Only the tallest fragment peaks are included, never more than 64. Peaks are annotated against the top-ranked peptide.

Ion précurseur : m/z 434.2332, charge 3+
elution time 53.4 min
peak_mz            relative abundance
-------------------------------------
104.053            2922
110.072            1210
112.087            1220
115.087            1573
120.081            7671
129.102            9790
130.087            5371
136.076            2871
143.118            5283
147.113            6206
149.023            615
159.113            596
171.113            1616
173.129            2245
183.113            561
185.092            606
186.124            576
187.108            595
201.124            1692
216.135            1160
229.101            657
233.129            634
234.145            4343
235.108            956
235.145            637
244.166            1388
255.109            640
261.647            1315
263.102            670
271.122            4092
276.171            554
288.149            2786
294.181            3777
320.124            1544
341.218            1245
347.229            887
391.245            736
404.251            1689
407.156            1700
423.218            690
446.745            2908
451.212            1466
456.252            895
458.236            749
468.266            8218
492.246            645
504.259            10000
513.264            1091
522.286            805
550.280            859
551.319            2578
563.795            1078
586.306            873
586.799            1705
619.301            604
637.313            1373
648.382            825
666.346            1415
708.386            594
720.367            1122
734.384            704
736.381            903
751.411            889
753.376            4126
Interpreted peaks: y1 +K 147.113, y2 +F 294.181, y6 751.411, b2 +MR 288.149, b3 +Y 451.212, b4 +V 550.280, b5 +S 637.313, b6 +V 736.381, b7^2+ +R 446.745, b8^2+ +D 504.259, y1-H2O 129.102, y1-NH3 130.087, y2-H2O 276.171, y6-NH3 734.384, b2-NH3 271.122, b5-H2O 619.301, a3 423.218, a4 522.286, a6 708.386, int. VS-CO 159.113, int. VS 187.108, int. DF-CO 235.108, int. DF 263.102, int. SVRD 458.236, imm(M) 104.053, imm(R-NH3) 112.087, imm(F) 120.081, imm(Y) 136.076
Possible peptides:
* MRYVSVRDFK [very high]
Chemical formula: C58H93N17O15S
Monoisotopic mass: 1299.6758 Da
Error: +1.5 ppm
Bonds covered: 8 of 9
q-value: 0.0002
Protein's organism: Mus musculus
Neutral mass: 1299.678 Da

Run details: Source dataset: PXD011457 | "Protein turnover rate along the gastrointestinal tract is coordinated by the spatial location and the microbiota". The sample was taken from Mus musculus. Experimental condition: fraction: SAX fraction pH 11. Protein cleavage by trypsin. Fragmentation type: HCD.